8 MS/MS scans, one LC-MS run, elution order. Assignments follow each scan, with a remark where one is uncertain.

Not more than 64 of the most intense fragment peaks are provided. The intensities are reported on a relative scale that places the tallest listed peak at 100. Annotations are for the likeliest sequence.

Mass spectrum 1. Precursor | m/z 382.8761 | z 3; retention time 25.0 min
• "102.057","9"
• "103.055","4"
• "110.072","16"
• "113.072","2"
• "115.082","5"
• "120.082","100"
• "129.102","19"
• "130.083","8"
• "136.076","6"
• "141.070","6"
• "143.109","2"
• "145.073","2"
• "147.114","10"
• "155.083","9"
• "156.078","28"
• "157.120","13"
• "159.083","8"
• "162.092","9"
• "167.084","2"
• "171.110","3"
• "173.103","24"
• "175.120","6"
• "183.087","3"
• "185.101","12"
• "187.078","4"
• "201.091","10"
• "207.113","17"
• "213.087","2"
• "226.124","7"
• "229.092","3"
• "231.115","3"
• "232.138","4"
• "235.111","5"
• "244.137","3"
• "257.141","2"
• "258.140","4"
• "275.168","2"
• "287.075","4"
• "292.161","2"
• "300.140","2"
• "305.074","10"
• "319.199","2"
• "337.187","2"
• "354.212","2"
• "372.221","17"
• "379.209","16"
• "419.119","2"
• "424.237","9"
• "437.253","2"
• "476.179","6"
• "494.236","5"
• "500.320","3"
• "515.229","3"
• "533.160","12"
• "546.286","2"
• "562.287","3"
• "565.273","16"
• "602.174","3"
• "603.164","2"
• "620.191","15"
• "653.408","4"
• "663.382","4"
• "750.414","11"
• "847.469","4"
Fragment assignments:
  129.102 y1-18
  372.221 y3
  750.414 y6
  147.114 y1
  424.237 y7(2+)
  136.076 Imm-Y
  258.140 y2-17
  663.382 y5
  847.469 y7
  500.320 y4
  354.212 y3-18
  275.168 y2
Top hit: LADPSYKPQK
ID confidence: 90%
Runners-up: none found

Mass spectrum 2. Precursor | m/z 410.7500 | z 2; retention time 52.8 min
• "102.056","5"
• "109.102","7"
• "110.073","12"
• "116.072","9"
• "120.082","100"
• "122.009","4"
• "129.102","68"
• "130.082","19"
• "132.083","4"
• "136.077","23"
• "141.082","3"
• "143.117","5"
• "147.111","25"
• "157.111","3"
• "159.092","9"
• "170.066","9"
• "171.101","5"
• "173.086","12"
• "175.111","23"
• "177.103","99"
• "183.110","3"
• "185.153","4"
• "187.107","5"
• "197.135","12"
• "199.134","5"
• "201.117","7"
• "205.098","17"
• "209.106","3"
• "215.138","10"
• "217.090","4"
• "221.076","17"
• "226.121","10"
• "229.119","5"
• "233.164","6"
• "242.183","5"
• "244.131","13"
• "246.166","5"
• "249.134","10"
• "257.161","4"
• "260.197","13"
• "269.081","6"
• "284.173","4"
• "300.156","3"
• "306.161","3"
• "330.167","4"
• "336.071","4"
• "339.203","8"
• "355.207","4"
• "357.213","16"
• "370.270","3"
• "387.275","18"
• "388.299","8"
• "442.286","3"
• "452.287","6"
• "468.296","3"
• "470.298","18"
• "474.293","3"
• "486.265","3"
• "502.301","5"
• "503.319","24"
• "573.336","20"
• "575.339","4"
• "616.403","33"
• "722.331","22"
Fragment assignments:
  120.082 Imm-F
  177.103 a2
  129.102 y1-18
  616.403 y5
  147.111 y1
  503.319 y4
  470.298 internal LDKI
  205.098 b2
  357.213 internal LDK
  260.197 y2
Top hit: GFLDKIK
ID confidence: 70%
Runners-up: none found

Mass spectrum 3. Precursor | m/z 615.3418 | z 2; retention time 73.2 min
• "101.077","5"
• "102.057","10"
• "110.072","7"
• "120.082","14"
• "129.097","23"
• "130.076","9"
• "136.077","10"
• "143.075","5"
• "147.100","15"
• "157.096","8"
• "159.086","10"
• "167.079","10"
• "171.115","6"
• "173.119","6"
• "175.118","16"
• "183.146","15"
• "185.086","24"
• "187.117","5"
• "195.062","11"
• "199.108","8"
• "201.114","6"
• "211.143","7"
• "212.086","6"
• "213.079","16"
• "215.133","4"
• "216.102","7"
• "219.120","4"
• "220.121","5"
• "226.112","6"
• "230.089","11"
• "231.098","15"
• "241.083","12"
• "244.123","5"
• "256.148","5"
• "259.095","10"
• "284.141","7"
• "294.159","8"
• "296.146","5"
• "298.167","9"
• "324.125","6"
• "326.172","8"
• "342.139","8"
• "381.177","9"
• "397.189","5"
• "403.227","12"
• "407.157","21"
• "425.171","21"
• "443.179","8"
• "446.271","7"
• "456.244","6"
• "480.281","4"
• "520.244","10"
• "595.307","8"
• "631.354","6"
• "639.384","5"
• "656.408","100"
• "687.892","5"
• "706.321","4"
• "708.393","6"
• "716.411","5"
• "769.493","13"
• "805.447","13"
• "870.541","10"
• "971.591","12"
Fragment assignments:
  656.408 y6
  175.118 y1
  231.098 a2
  769.493 y7
  971.591 y9
  241.083 b2-18
  259.095 b2
  102.057 a1
  870.541 y8
  443.179 b4-18
  446.271 y4
  639.384 y6-17
Top hit: EETTLPLSIAR
ID confidence: 95%
Runners-up: none found

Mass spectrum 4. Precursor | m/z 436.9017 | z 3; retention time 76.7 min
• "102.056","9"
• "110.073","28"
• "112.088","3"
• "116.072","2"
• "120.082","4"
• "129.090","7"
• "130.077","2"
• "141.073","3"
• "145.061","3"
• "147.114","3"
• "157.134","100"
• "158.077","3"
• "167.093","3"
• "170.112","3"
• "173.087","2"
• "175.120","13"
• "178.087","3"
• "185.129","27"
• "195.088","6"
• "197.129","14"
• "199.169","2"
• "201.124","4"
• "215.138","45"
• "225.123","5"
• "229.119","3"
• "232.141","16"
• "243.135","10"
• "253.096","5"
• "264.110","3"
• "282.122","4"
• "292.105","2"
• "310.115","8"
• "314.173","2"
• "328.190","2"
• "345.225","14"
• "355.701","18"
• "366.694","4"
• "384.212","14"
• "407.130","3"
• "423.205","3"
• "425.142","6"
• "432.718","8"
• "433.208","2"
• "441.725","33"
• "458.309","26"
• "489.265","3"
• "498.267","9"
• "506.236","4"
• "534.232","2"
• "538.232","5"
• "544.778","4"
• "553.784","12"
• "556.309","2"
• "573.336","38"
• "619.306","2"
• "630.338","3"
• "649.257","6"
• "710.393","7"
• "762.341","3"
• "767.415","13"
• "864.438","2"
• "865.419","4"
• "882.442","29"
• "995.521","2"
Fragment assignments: nothing assigned
Top hit: unassigned

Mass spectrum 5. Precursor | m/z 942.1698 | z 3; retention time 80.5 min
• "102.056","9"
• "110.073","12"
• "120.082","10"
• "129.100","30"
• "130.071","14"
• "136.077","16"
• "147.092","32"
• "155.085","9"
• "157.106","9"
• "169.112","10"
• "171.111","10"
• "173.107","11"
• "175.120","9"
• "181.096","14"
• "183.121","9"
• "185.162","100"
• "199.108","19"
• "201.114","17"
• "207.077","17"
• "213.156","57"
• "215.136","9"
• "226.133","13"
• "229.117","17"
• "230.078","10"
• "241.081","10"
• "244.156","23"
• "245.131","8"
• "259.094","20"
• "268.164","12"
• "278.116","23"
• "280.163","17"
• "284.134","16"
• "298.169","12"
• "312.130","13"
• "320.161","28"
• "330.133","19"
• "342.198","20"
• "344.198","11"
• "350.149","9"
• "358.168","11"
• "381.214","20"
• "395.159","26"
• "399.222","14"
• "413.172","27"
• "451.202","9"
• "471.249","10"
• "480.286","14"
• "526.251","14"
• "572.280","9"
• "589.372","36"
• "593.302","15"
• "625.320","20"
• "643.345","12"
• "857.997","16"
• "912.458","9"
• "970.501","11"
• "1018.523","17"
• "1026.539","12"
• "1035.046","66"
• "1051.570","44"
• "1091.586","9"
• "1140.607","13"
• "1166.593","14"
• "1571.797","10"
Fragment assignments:
  185.162 a2
  1035.046 y18(2+)
  213.156 b2
  1051.570 y9
  589.372 y5
  625.320 b6-18
  342.198 b3
  330.133 internal EEA
  136.077 Imm-Y
  1166.593 y10
  399.222 internal PTVT
  110.073 Imm-H
  1026.539 y18-17(2+)
  344.198 internal PFV
  120.082 Imm-F
  471.249 b4
  1571.797 y13
  1091.586 y19(2+)
  102.056 Imm-E
Top hit: LVEEATIPTVTVYNKDPNNHPFVVK
ID confidence: 90%
Runners-up: none found

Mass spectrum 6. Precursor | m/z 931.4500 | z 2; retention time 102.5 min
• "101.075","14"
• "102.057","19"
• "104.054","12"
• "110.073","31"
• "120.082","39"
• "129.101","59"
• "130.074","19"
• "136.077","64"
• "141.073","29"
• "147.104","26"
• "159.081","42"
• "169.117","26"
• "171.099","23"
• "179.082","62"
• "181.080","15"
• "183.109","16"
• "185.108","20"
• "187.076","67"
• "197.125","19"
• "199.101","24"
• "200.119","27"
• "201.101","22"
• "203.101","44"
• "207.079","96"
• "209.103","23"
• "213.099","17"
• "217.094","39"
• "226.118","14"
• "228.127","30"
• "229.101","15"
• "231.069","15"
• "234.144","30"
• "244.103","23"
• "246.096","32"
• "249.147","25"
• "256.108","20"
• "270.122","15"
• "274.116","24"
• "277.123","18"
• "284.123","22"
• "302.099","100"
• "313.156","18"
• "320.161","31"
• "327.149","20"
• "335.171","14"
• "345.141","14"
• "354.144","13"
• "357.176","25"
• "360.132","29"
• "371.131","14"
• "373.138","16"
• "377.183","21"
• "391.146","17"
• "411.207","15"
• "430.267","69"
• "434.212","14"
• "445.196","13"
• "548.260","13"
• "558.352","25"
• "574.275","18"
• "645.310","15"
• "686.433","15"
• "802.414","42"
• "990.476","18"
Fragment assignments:
  129.101 y1-18
  802.414 y8
  360.132 b3
  990.476 y10
  335.171 y3
  104.054 Imm-M
Top hit: MNNLAQSLGMPAGLEGMK
ID confidence: 45%
Runners-up: none found

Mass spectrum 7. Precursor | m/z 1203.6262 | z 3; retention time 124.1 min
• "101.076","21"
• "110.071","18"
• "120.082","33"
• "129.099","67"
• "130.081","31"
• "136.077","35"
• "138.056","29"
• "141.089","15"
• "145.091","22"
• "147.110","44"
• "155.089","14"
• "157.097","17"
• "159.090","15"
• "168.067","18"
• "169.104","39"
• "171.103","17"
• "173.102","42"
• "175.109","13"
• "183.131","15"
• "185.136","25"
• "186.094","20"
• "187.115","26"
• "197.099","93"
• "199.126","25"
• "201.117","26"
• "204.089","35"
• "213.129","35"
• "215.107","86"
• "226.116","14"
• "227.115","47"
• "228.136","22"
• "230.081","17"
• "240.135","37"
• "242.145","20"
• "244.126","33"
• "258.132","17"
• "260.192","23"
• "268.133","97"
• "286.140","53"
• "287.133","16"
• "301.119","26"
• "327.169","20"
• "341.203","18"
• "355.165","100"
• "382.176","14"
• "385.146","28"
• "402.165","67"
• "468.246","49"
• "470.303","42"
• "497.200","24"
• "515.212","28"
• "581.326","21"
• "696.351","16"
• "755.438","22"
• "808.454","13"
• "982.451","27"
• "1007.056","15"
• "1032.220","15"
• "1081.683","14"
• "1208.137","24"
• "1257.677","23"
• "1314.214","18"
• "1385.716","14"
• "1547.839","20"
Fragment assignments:
  268.133 b3-18
  402.165 internal TAND
  286.140 b3
  468.246 internal PEQL
  147.110 y1
  515.212 b5
  982.451 b9
  497.200 b5-18
  1208.137 y22(2+)
  1257.677 y23(2+)
  1547.839 y28(2+)
  1314.214 y24(2+)
  287.133 internal TAN
  1007.056 y18(2+)
  382.176 b4-18
  1081.683 y9
Top hit: (ac)-ATANDPEQLIVSSIDKGENSSSEINIVREPLLK
ID confidence: 90%
Runners-up: none found

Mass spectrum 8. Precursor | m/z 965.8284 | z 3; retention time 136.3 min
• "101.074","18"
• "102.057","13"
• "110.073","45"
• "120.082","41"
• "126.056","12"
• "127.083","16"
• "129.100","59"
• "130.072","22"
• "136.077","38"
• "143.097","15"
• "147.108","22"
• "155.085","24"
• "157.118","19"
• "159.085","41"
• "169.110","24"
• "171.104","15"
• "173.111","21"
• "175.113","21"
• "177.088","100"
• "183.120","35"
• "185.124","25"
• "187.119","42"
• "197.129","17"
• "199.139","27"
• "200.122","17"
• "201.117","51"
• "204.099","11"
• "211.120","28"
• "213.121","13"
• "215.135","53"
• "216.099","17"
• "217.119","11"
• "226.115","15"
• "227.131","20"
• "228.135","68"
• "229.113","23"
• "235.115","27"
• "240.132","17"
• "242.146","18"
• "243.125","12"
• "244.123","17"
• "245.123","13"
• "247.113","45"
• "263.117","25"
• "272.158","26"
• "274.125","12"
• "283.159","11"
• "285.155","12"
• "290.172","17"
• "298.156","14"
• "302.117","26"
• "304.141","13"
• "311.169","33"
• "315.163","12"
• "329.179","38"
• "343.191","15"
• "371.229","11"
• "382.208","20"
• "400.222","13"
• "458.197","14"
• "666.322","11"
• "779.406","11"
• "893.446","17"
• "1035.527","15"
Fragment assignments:
  177.088 y2
  228.135 b2
  110.073 Imm-H
  329.179 b3
  311.169 b3-18
  272.158 y3-18
  382.208 b4-18
  290.172 y3
  102.057 Imm-E
  400.222 b4
Top hit: LNTASTDVEKAEAQIGVDVHSALNAALTG
ID confidence: 60%
Runners-up: none found

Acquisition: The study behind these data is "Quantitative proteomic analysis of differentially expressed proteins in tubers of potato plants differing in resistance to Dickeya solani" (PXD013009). Taxonomy: Solanum tuberosum. Lyophilized tuber tissue solubilized in ammonium bicarbonate/SDS, acetone precipitated, Lys-C and trypsin digested; nanoACQUITY BEH C18 nano-LC (5-35% acetonitrile, 180 min) coupled to Q Exactive, data-dependent MS/MS. The sample: material: tuber tissue. enzyme=trypsin. Instrument for these spectra: Q Exactive.